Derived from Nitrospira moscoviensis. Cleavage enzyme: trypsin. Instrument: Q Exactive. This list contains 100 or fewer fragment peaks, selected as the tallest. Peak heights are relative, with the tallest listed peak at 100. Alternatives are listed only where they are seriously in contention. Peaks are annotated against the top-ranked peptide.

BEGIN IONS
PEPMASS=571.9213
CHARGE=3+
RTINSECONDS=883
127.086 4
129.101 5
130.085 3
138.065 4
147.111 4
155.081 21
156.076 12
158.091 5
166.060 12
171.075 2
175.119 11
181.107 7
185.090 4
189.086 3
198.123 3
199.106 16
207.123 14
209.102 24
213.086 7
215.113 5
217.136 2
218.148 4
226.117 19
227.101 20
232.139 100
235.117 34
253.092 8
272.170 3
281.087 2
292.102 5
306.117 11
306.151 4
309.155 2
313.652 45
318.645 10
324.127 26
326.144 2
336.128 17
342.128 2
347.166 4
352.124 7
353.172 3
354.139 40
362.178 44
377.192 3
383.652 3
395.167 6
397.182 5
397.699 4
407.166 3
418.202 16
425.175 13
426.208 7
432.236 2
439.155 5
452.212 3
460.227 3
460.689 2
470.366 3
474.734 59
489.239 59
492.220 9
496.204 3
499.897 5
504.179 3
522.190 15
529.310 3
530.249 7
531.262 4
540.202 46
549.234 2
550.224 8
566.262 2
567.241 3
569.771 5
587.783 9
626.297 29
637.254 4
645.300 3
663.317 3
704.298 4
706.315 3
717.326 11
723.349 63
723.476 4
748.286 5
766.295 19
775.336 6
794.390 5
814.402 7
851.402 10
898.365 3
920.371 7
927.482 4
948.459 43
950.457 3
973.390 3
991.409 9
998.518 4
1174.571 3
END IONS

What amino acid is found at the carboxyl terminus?
Arginine [R].

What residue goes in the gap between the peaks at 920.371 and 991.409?
Observed 71.038, residue mass 71.037, matched to alanine (A).

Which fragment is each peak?
127.086 -> PG-28 internal | 155.081 -> PG internal | 158.091 -> y1-17 | 175.119 -> y1 | 181.107 -> HA-28 internal | 185.090 -> DP-28 internal | 189.086 -> a2 | 199.106 -> PE-28 internal | 207.123 -> PH-28 internal | 209.102 -> HA internal | 213.086 -> DP internal | 215.113 -> y2-17 | 226.117 -> PGA internal | 227.101 -> PE internal | 232.139 -> y2 | 235.117 -> PH internal | 253.092 -> DH internal | 313.652 -> y6(2+) | 324.127 -> DHA internal | 326.144 -> a3 | 336.128 -> b3-18 | 342.128 -> DPE internal | 347.166 -> y3 | 353.172 -> y7-18(2+) | 354.139 -> b3 | 362.178 -> y7(2+) | 377.192 -> APHA internal | 383.652 -> b7(2+) | 395.167 -> HAAD internal | 397.182 -> a4 | 397.699 -> y8(2+) | 407.166 -> b4-18 | 418.202 -> y4 | 425.175 -> b4 | 426.208 -> y9(2+) | 439.155 -> DHAD internal | 452.212 -> PEPGA internal | 460.227 -> PGAPH internal | 460.689 -> b9(2+) | 474.734 -> y10(2+) | 489.239 -> y5 | 492.220 -> PHAAD internal | 496.204 -> b10(2+) | 499.897 -> y15(3+) | 522.190 -> b5-18 | 530.249 -> y11-18(2+) | 531.262 -> PGAPHA internal | 540.202 -> b5 | 587.783 -> y12(2+) | 626.297 -> y6 | 637.254 -> b6 | 645.300 -> y13(2+) | 723.349 -> y7 | 748.286 -> b7-18 | 766.295 -> b7 | 794.390 -> y8 | 851.402 -> y9 | 920.371 -> b9 | 948.459 -> y10 | 973.390 -> b10-18 | 991.409 -> b10

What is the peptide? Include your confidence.
TDHADPEPGAPHAADGR (confidence 0.99)